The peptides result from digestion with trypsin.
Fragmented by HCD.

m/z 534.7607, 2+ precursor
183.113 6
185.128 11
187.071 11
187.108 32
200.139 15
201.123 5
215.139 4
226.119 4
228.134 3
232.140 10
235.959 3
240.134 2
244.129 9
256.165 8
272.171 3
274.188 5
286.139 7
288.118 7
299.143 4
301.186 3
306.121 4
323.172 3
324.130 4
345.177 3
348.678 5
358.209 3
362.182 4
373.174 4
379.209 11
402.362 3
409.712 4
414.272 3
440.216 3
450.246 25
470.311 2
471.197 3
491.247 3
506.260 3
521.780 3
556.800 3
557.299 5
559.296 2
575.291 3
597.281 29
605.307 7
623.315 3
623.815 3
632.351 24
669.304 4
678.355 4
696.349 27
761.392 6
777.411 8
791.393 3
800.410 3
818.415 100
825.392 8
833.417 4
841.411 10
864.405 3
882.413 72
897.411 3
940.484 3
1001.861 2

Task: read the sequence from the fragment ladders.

In neutral form, the 2+ precursor at m/z 534.7607 has a mass of 1067.507 Da.

y series, C-terminal residue first, counted from water plus a proton (19.018):
y2 232.140: +213.122 = maybe G + R, or N + V; order not shown
y3 379.209: +147.069 = F
y4 450.246: +71.037 = A
y5 597.281: +147.035 = M(+15.99)
y6 696.349: +99.068 = V
y7 825.392: +129.043 = E
y8 882.413: +57.021 = G
Gap between the last y ion and the whole peptide (MH+): 186.10 = maybe S + V; order not shown

b ions: N-terminus first, starting mass one proton (1.007):
b2 187.108: +186.101 = maybe S + V; order not shown
b3 244.129: +57.021 = G
b4 373.174: +129.045 = E

Putting the steps together: [186.101 Da]GEVM(ox)AF[213.122 Da]. This is not a full sequence.

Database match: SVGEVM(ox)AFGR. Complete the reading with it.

SV weighs 186.100, for the gap of 186.101.
GR weighs 213.123, for the gap of 213.122.
The whole peptide comes to 1067.507 Da, against 1067.507 measured.

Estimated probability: 99%
Marked peaks:
m/z 187.071: internal GE
m/z 187.108: b2
m/z 226.119: b3-H2O
m/z 232.140: y2
m/z 244.129: b3
m/z 286.139: internal VGE
m/z 299.143: y5++
m/z 345.177: a4
m/z 348.678: y6++
m/z 362.182: y3-NH3
m/z 373.174: b4
m/z 379.209: y3
m/z 450.246: y4
m/z 491.247: y9++
m/z 597.281: y5
m/z 632.351: y6-CH4SO
m/z 696.349: y6
m/z 761.392: y7-CH4SO
m/z 818.415: y8-CH4SO
m/z 825.392: y7
m/z 864.405: y8-H2O
m/z 882.413: y8